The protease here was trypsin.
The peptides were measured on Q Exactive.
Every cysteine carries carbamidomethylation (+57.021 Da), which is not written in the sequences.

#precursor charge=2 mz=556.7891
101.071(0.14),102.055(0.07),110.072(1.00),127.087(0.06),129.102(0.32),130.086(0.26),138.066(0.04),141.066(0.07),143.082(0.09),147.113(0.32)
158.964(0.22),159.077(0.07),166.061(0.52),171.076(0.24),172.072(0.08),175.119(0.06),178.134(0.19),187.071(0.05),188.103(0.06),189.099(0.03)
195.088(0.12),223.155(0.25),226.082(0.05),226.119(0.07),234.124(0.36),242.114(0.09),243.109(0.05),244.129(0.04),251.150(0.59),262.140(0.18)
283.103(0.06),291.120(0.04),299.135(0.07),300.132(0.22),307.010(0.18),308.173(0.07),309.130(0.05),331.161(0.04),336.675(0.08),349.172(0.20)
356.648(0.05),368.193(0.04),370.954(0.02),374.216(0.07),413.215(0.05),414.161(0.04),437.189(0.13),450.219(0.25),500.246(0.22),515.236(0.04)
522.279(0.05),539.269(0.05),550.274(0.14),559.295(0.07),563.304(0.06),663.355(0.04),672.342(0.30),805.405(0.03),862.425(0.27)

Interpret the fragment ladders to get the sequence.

The precursor m/z of 556.7891 at charge 2+ translates to a neutral mass of 1111.564 Da.

y series, C-terminal residue first, counted from water plus a proton (19.018):
y1 147.113: +128.095 = K
y2 262.140: +115.027 = D
y3 349.172: +87.032 = S
y4 450.219: +101.047 = T
y5 563.304: +113.085 = L/I
y7 805.405: +242.101 = a gap that fits N + Q (order open)
y8 862.425: +57.020 = G
The whole peptide (MH+) lies 250.15 above the last y ion, matching a gap that fits H + L/I (order open)

b series read N-terminus first; origin at a proton (1.007):
b2 251.150: +250.143 = a gap that fits H + L/I (order open)
b3 308.173: +57.023 = G
b5 550.274: +242.101 = a gap that fits N + Q (order open)
b6 663.355: +113.081 = L/I

That gives [250.143 Da]G[242.101 Da]LTSDK; these steps do not settle the rest. L = Leu or Ile.

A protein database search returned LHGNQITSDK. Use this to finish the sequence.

The gap of 250.143 is LH, calculated 250.143.
The gap of 242.101 is NQ, calculated 242.102.
The whole peptide comes to 1111.562 Da, against 1111.564 measured.

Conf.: very strong, 99%
Fragment matches:
immonium Q 101.071
immonium H 110.072
y1-H2O 129.102
y1-NH3 130.086
y1 147.113
int(GN) 172.072
int(HG) 195.088
a2 223.155
int(NQ) 243.109
y2-H2O 244.129
b2 251.150
y2 262.140
int(GNQ) 300.132
b3 308.173
int(HGN) 309.130
y3-H2O 331.161
y3 349.172
int(GNQI) 413.215
int(HGNQ) 437.189
y4 450.219
y9++ 500.246
a5 522.279
b5 550.274
y5 563.304
b6 663.355
y7 805.405
y8 862.425